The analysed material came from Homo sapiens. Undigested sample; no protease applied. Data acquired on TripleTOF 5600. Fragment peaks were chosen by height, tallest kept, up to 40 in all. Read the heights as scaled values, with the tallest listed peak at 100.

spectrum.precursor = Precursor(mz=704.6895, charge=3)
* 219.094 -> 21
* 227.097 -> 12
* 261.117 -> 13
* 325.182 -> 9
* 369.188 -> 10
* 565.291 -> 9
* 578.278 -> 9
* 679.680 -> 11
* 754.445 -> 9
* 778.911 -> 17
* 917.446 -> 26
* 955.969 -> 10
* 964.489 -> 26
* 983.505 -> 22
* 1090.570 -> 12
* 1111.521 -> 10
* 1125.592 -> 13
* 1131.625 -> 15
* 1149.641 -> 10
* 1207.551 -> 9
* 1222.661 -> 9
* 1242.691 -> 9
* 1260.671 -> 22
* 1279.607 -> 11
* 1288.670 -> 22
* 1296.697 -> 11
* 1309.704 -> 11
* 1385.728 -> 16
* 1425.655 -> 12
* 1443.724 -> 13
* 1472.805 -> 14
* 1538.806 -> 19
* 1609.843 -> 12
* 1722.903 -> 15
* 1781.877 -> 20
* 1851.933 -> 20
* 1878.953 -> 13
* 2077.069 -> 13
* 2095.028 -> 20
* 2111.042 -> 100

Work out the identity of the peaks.
261.117 [y3], 917.446 [y8], 1443.724 [y12], 778.911 [y13^2+], 964.489 [y16^2+], 1309.704 [b11], 1472.805 [b12], 1609.843 [b13], 1722.903 [b14], 1851.933 [b15], 983.505 [b16^2+], 1425.655 [y12-18], 1538.806 [y13-18], 1781.877 [y15-17], 955.969 [y16-17^2+]

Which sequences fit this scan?
SPEELLLRWANYHLENAG 0.99

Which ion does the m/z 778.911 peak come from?
The identity of the m/z 778.911 peak is y13^2+: the last 13 residues (LLRWANYHLENAG), charge 2+.

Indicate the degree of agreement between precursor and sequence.
Expected m/z 704.6885; deviation +1.5 ppm.